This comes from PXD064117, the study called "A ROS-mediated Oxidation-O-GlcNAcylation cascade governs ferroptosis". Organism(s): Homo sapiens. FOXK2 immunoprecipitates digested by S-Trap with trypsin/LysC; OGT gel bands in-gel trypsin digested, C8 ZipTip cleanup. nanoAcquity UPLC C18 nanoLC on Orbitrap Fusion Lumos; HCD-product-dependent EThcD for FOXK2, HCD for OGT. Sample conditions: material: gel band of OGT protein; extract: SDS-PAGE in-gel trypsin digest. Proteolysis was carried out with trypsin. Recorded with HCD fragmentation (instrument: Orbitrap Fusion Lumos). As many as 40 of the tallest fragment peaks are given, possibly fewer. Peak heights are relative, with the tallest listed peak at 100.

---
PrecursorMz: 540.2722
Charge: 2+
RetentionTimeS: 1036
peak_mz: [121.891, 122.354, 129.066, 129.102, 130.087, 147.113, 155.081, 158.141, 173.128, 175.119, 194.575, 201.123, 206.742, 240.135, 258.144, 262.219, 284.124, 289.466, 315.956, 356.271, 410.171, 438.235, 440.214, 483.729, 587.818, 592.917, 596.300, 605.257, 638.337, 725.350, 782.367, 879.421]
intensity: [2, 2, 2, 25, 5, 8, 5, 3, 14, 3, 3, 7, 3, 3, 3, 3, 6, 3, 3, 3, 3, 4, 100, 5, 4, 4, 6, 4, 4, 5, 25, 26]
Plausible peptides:
- LSPGESAYQK (secure, 99%)
Modifications: none
Formula: C47H74N12O17
Error: +0.3 ppm
Explained intensity: 84%
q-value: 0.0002
Source protein: Phostensin (PPP1R18, Q6NYC8)
Species: Homo sapiens
Precursor neutral mass: 1078.530 Da
Order not fixed by the main ion series: S6-A7, Y8-Q9
Fragment matches:
m/z 147.113: y1
m/z 438.235: y3
m/z 596.300: y5
m/z 725.350: y6
m/z 782.367: y7
m/z 879.421: y8
m/z 440.214: y8++
m/z 483.729: y9++
m/z 201.123: b2
m/z 129.102: y1-H2O
m/z 130.087: y1-NH3
m/z 258.144: y2-NH3
m/z 173.128: a2
m/z 155.081: PG internal
m/z 284.124: PGE internal
m/z 605.257: PGESAY internal